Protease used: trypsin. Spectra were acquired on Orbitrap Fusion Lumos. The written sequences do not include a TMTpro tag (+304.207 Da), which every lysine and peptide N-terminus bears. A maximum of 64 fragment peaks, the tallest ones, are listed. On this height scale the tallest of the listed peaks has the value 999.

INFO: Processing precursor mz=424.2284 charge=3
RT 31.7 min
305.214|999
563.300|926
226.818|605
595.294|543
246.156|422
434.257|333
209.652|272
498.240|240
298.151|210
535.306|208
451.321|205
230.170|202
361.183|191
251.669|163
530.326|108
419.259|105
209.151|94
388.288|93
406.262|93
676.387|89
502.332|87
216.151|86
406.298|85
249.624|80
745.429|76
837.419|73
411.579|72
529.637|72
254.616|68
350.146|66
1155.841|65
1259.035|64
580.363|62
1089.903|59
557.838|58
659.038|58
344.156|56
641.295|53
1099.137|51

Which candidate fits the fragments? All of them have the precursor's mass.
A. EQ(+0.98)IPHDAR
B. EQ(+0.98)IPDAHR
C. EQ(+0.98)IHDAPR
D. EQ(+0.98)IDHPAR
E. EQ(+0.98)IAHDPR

Option A: EQ(+0.98)IPHDAR.

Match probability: 0.99
Peak annotations: 246.156 -> y2+, 249.624 -> y4++, 298.151 -> y5++, 305.214 -> tag ion, 344.156 -> y3-NH3+, 350.146 -> internal PHD, 361.183 -> y3+, 406.262 -> a1+, 434.257 -> b1+, 498.240 -> y4+, 535.306 -> a2+, 563.300 -> b2+, 595.294 -> y5+, 676.387 -> b3+, 837.419 -> y7+